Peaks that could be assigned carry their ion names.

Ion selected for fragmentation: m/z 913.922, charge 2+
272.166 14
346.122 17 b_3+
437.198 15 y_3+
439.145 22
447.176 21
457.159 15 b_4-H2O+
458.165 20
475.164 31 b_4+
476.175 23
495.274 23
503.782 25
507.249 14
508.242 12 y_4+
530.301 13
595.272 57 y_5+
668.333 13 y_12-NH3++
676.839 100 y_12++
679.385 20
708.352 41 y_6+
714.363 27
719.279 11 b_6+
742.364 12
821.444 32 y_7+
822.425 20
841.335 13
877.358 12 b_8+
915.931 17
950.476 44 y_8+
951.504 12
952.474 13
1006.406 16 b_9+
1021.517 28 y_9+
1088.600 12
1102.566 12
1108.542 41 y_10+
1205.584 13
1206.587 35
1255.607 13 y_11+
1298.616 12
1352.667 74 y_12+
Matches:
1. EDTEPFSAELLSAMMR: 99%
Modified residues: none
Share of listed intensity explained: 59%
Taxon: Homo sapiens
Observed mass: 1825.829 Da
Termini: one end was not made by the enzyme
Order not fixed by the main ion series: E1-T3, M14-R16

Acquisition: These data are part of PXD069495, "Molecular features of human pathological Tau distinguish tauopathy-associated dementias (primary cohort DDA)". This sample is of Homo sapiens origin. The sample: material: cerebral cortex; clinical group: Alzheimer disease; extract: sarkosyl-insoluble fraction. Peptides were produced with trypsin as the protease. MS instrument: timsTOF Pro.